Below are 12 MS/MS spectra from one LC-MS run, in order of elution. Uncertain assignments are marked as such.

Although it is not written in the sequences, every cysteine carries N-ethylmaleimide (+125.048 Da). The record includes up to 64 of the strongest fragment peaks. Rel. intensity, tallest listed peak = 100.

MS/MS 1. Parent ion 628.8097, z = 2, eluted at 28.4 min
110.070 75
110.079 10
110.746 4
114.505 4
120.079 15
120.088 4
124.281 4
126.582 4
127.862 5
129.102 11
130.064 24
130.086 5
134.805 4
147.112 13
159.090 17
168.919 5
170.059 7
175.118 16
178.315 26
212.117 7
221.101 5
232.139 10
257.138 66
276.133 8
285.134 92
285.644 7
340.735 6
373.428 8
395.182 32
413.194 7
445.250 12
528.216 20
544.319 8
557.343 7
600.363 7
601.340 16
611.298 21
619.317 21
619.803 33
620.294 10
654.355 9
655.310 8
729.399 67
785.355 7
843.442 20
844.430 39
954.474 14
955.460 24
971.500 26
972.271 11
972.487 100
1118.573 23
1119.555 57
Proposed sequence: HFQN[Deamidated]GAGVNVGR
Confidence: 99%
Mods: deamidation on N4
Molecular formula: C53H81N19O17
Calculated monoisotopic mass: 1255.6058 Da
Observed mass: 1255.605 Da
Labelled peaks:
* 972.487 = y10
* 285.134 = b2
* 110.070 = immonium H
* 729.399 = y8
* 257.138 = a2
* 1119.555 = y11
* 844.430 = y9
* 619.803 = parent-H2O++
* 395.182 = b3-H2O
* 955.460 = y10-NH3
* 528.216 = b4
* 175.118 = y1
* 601.340 = y6
* 120.079 = immonium F
* 445.250 = y4
* 620.294 = parent-NH3++
* 232.139 = y2
* 276.133 = internal FQ
* 544.319 = y5
* 413.194 = b3

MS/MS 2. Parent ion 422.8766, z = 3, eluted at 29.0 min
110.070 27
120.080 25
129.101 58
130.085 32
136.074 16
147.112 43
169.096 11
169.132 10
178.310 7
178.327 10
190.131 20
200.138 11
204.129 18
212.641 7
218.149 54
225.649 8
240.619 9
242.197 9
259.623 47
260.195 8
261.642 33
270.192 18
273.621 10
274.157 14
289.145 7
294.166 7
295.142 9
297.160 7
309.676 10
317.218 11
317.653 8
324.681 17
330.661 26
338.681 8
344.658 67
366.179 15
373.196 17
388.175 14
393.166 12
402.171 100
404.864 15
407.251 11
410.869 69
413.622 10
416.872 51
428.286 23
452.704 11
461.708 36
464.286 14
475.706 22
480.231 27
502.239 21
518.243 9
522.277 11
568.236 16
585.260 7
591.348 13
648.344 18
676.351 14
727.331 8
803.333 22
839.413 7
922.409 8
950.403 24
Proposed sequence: RIHDAADFVAK with an aluminium ion in place of three protons (+23.958 Da); the site is not settled
Confidence: 90%
Observed mass: 1265.608 Da
Labelled peaks:
* 402.171 = b7++
* 129.101 = y1-H2O
* 218.149 = y2
* 416.872 = parent-H2O+++
* 147.112 = y1
* 261.642 = b4++
* 130.085 = y1-NH3
* 110.070 = immonium H
* 120.080 = immonium F
* 950.403 = b8
* 475.706 = b8++
* 803.333 = b7
* 204.129 = b3++
* 270.192 = b2
* 366.179 = internal IHD
* 464.286 = y4
* 393.166 = b7-H2O++
* 200.138 = y2-H2O
* 407.251 = b3
* 317.218 = y3
* 522.277 = b4
* 242.197 = a2
* 727.331 = y7-H2O
* 922.409 = a8
* 585.260 = y5-H2O
* 297.160 = b5++

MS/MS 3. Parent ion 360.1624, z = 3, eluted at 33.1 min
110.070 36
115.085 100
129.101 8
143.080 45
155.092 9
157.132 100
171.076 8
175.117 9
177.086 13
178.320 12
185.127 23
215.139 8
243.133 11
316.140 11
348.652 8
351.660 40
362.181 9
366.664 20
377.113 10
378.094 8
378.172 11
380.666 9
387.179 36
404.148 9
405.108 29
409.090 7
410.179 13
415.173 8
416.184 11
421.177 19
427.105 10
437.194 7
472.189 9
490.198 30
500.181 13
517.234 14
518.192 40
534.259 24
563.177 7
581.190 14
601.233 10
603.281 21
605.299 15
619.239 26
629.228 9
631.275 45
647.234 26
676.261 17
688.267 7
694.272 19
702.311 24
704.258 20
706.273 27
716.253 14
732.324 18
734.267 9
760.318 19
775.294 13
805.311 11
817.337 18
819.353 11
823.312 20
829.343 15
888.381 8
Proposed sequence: AALELHNESA plus an aluminium ion in place of three protons (+23.958 Da), site not determined
Confidence: 75%
Observed mass: 1077.465 Da
Labelled peaks:
* 115.085 = a2
* 143.080 = b2
* 518.192 = internal LHNE[Cation:Al]
* 110.070 = immonium H
* 405.108 = internal HNE[Cation:Al]
* 823.312 = y7
* 694.272 = y6
* 676.261 = y6-H2O
* 581.190 = y5
* 177.086 = y2
* 427.105 = y4-NH3
* 563.177 = y5-H2O

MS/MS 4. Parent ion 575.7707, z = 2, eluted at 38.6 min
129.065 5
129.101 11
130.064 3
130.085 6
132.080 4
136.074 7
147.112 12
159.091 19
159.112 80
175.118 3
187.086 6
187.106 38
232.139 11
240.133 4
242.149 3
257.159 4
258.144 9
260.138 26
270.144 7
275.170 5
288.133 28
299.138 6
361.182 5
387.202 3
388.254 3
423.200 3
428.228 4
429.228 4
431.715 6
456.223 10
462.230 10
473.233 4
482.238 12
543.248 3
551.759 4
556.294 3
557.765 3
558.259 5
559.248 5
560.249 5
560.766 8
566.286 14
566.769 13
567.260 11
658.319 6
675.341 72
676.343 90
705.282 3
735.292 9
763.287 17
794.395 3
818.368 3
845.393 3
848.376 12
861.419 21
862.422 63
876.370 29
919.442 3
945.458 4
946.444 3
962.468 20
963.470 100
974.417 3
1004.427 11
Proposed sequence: unassigned
Observed mass: 1149.527 Da

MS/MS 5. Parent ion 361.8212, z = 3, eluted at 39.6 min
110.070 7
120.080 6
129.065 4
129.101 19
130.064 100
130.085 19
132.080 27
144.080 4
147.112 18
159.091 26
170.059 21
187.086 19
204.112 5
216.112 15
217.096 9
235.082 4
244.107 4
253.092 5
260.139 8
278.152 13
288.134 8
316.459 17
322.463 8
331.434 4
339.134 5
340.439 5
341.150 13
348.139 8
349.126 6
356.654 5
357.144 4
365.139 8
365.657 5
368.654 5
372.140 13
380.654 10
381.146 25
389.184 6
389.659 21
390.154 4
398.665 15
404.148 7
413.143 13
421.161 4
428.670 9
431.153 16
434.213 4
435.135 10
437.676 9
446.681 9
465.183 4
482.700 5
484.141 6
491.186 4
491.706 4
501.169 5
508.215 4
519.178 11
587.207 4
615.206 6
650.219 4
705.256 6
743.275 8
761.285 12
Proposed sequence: TWDHLEMK with an aluminium ion in place of three protons (+23.958 Da) (unlocalised)
Confidence: 90%
Protein's organism: Rhodotorula toruloides
Observed mass: 1082.442 Da
Labelled peaks:
* 159.091 = immonium W
* 389.659 = y6-H2O++
* 129.101 = y1-H2O
* 130.085 = y1-NH3
* 147.112 = y1
* 431.153 = y3
* 398.665 = y6++
* 341.150 = y5++
* 413.143 = y3-H2O
* 278.152 = y2
* 519.178 = internal DHLE[Cation:Al]
* 260.139 = a2
* 288.134 = b2
* 110.070 = immonium H
* 404.148 = internal HLE[Cation:Al]
* 482.700 = y7-H2O++
* 491.706 = y7++
* 390.154 = y6-NH3++

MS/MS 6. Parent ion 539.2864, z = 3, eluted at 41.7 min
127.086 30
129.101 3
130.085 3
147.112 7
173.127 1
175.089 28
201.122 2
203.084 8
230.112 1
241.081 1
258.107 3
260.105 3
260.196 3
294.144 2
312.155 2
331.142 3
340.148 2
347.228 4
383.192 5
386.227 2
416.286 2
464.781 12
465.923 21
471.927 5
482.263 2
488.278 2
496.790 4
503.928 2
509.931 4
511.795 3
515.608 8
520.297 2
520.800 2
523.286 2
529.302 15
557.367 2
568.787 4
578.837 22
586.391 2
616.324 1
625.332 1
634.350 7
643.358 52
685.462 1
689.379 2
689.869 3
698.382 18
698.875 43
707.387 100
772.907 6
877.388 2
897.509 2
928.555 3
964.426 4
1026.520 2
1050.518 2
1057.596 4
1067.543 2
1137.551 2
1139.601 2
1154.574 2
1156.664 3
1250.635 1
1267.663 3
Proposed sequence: AMQEVEGSRAPISIK
Confidence: 99%
Mods: none
Molecular formula: C68H118N20O23S
Calculated monoisotopic mass: 1614.8399 Da
Protein's organism: Rhodotorula toruloides
Observed mass: 1614.837 Da
Labelled peaks:
* 707.387 = y13++
* 643.358 = y12++
* 698.875 = y13-NH3++
* 175.089 = a2
* 578.837 = y11++
* 698.382 = y13-H2O++
* 529.302 = y10++
* 464.781 = y9++
* 203.084 = b2
* 515.608 = y14+++
* 147.112 = y1
* 634.350 = y12-H2O++
* 772.907 = y14++
* 471.927 = y13+++
* 1057.596 = y10
* 347.228 = y3
* 129.101 = y1-H2O
* 258.107 = internal QE
* 130.085 = y1-NH3
* 928.555 = y9
* 1156.664 = y11
* 260.196 = y2
* 331.142 = b3
* 260.105 = internal MQ
* 520.800 = y10-H2O++ isotope
* 201.122 = internal IS
* 520.297 = y10-H2O++
* 557.367 = y5
* 173.127 = internal IS-CO
* 230.112 = internal QE-CO

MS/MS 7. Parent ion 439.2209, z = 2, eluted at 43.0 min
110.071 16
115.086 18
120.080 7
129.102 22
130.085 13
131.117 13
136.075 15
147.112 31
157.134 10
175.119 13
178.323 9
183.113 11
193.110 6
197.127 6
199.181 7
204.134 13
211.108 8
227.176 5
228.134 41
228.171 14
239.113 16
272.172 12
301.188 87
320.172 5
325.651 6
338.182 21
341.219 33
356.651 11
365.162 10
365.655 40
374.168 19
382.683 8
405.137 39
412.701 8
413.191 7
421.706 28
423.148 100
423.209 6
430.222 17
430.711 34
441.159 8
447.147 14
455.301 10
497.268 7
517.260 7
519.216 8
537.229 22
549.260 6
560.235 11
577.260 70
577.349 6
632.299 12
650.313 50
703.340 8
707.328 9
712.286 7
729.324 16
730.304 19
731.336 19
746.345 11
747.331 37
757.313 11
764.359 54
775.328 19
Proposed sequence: LNLPDPGK, carrying an aluminium ion in place of three protons (+23.958 Da) at an undetermined site
Confidence: 90%
Observed mass: 876.427 Da
Labelled peaks:
* 423.148 = y4-NH3
* 301.188 = y3
* 577.260 = b5
* 764.359 = y7
* 650.313 = y6
* 228.134 = b2
* 747.331 = y7-NH3
* 430.711 = parent-NH3++
* 341.219 = b3
* 147.112 = y1
* 537.229 = y5
* 129.102 = y1-H2O
* 374.168 = y7-NH3++
* 731.336 = b7
* 430.222 = parent-H2O++
* 130.085 = y1-NH3
* 204.134 = y2
* 632.299 = y6-H2O
* 746.345 = y7-H2O
* 560.235 = b5-NH3
* 519.216 = y5-H2O
* 703.340 = a7
* 382.683 = y7++
* 211.108 = b2-NH3
* 549.260 = a5

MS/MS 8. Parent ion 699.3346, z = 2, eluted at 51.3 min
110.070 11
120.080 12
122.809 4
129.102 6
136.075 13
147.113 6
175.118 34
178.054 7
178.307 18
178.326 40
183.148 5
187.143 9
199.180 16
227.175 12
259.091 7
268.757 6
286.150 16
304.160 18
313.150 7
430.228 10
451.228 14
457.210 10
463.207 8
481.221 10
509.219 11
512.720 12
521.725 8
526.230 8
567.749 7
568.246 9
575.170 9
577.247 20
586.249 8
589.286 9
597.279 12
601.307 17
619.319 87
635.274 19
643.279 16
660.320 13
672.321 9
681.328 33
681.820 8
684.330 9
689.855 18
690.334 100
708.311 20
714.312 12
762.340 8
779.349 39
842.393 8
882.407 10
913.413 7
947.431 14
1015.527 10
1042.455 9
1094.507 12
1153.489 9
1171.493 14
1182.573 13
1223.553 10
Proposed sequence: LLEEAQAPAFER and an aluminium ion in place of three protons (+23.958 Da), position not fixed by the fragments
Confidence: 90%
Observed mass: 1396.655 Da
Labelled peaks:
* 690.334 = parent-H2O++
* 619.319 = y5
* 779.349 = b7
* 175.118 = y1
* 708.311 = b6
* 577.247 = y10-H2O++
* 304.160 = y2
* 601.307 = y5-H2O
* 199.180 = a2
* 286.150 = y2-H2O
* 451.228 = y3
* 1171.493 = y10
* 947.431 = b9
* 512.720 = y9-H2O++
* 227.175 = b2
* 1094.507 = b10
* 120.080 = immonium F
* 509.219 = b4
* 481.221 = a4
* 1223.553 = b11
* 1042.455 = y9
* 1153.489 = y10-H2O
* 586.249 = y10++
* 521.725 = y9++

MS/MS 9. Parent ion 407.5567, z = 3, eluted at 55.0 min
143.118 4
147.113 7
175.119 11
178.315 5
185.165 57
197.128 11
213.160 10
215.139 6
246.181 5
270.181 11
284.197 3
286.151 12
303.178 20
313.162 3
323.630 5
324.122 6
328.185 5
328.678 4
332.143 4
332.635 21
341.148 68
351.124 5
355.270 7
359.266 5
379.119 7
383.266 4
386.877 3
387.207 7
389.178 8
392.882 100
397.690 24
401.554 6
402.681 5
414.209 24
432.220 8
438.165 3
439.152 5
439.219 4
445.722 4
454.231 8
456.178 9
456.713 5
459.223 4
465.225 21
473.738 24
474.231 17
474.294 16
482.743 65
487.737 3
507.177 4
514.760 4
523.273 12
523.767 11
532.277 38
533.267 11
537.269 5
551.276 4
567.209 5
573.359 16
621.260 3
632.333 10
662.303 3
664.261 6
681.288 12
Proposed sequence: LVTLIPQEQR plus an aluminium ion in place of three protons (+23.958 Da), site not determined
Confidence: 90%
Observed mass: 1219.648 Da
Labelled peaks:
* 341.148 = y5++
* 185.165 = a2
* 397.690 = y6++
* 332.635 = y5-NH3++
* 303.178 = y2
* 681.288 = y5
* 286.151 = y2-NH3
* 175.119 = y1
* 213.160 = b2
* 456.178 = y3
* 389.178 = y6-NH3++
* 454.231 = y7++
* 379.119 = internal PQE[Cation:Al]
* 401.554 = parent-H2O+++
* 664.261 = y5-NH3
* 439.152 = y3-NH3
* 567.209 = y4-NH3
* 332.143 = y5-H2O++
* 445.722 = y7-NH3++
* 507.177 = internal PQE[Cation:Al]Q
* 438.165 = y3-H2O

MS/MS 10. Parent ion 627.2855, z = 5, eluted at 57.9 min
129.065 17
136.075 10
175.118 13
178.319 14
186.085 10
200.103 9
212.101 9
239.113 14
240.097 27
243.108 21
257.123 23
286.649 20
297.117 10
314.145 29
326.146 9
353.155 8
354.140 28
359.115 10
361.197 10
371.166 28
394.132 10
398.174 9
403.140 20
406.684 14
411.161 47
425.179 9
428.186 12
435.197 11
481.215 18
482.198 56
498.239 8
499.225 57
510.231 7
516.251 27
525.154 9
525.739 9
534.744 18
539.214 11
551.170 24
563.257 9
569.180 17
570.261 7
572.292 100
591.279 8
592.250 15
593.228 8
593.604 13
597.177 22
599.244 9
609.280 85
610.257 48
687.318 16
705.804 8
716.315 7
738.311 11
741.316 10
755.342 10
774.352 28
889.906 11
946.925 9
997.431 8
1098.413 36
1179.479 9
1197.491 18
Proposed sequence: QQGGGAQQGGQAGAGGPSLAGTVVGNESDPNWR plus an aluminium ion in place of three protons (+23.958 Da), site not determined
Confidence: 40%
Observed mass: 3131.391 Da
Labelled peaks:
* 572.292 = y4
* 499.225 = b6
* 482.198 = b6-NH3
* 610.257 = b7-NH3
* 411.161 = b5-NH3
* 1098.413 = y9
* 314.145 = b3
* 371.166 = b4
* 774.352 = y6
* 354.140 = b4-NH3
* 240.097 = b2-NH3
* 257.123 = b2
* 243.108 = internal QGG
* 286.649 = y4++
* 481.215 = b6-H2O
* 1197.491 = y10
* 129.065 = internal GA
* 687.318 = y5
* 239.113 = b2-H2O
* 175.118 = y1
* 428.186 = b5
* 738.311 = b8-NH3
* 361.197 = y2
* 186.085 = internal QG
* 755.342 = b8
* 297.117 = b3-NH3
* 200.103 = internal AQ
* 212.101 = internal PN
* 599.244 = y10++
* 1179.479 = y10-H2O
* 353.155 = b4-H2O
* 997.431 = b11

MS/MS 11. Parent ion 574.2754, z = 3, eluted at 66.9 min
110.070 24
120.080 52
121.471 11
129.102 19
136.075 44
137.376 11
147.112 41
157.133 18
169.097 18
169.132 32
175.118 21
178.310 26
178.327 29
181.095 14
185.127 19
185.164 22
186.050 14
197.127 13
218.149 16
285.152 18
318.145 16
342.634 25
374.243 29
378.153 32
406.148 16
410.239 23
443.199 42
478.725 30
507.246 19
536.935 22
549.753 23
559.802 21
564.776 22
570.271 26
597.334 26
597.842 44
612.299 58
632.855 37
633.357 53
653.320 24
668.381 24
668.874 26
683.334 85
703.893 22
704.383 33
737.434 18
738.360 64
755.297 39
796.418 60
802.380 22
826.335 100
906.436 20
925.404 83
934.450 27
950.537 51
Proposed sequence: M[Oxidation]GLVQDAAVLASSGYAK with an aluminium ion in place of three protons (+23.958 Da); the site is not settled
Confidence: 90%
Observed mass: 1719.804 Da
Labelled peaks:
* 826.335 = b8
* 683.334 = y7
* 925.404 = b9
* 796.418 = y8
* 612.299 = y6
* 136.075 = immonium Y
* 147.112 = y1
* 755.297 = b7
* 129.102 = y1-H2O
* 318.145 = b3
* 218.149 = y2

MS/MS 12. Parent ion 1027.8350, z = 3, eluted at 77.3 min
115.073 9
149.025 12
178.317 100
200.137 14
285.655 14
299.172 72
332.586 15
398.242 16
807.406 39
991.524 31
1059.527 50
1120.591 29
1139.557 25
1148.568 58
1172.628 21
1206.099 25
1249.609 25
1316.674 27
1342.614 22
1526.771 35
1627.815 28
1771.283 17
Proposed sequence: VAQVSWDPETNQVTPDAALPHW[Oxidation]VFTEK
Confidence: 20%
Next best: VAQVSWDPETNQVTPDAALPH[Oxidation]WVFTEK [15%]
Observed mass: 3080.483 Da
Labelled peaks, taking the likeliest candidate:
* 299.172 = b3
* 1148.568 = y20++
* 1059.527 = y8
* 807.406 = y6-H2O
* 1526.771 = y13
* 1627.815 = y14
* 1139.557 = y20-H2O++
* 1172.628 = y9
* 398.242 = b4

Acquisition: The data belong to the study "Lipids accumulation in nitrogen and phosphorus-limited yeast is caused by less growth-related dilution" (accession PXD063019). The study covers Yarrowia lipolytica and Rhodotorula toruloides. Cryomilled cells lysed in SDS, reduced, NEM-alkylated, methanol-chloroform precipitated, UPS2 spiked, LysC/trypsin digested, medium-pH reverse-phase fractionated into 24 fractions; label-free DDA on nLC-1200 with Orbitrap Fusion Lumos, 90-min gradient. Sample conditions: strain: IFO0880; material: cells; method: label-free data-dependent acquisition, Orbitrap Fusion Lumos. Digestion was done with trypsin. Tandem mass spectra were obtained by HCD.